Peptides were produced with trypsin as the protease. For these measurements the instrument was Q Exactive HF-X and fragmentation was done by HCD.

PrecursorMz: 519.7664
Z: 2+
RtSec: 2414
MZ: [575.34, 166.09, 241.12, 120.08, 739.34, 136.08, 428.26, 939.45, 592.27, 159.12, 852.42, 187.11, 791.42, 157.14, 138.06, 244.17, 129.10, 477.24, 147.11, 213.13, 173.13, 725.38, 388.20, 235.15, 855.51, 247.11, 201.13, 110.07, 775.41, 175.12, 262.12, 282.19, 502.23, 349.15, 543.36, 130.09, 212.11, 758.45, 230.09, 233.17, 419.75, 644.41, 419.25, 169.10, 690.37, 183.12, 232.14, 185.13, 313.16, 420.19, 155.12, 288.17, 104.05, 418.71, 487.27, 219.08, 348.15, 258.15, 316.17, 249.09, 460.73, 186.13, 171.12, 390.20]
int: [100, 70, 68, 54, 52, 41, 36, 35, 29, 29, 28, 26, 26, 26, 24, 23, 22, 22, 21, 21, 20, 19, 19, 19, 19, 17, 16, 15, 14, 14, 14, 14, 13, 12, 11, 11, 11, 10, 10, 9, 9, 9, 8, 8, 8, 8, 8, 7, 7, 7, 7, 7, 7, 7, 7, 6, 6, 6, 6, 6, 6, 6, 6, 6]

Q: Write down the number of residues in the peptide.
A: 9 residues.

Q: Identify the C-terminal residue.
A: That is lysine (K).

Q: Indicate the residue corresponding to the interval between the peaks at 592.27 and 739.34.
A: A gap of 147.07 fits phenylalanine (F), residue mass 147.07.

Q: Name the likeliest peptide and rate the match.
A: VSLFDSNEK, 99%

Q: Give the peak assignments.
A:
ion	m/z
imm(F)	120.08
y1-H2O	129.10
y1-NH3	130.09
y1	147.11
a2	159.12
b2-H2O	169.10
b2	187.11
y2-H2O	258.15
b3-H2O	282.19
y3	390.20
y4	477.24
y5	592.27
y6	739.34
y7	852.42
y8	939.45

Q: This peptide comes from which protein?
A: Phosphopantetheine adenylyltransferase (coaD, A0A7Z8G4T3, Carnobacterium divergens), residues 43 to 51.

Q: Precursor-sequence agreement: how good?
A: Calculated m/z 519.7587 implies an error of +14.7 ppm.

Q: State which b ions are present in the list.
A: b2.

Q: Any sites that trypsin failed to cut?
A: No.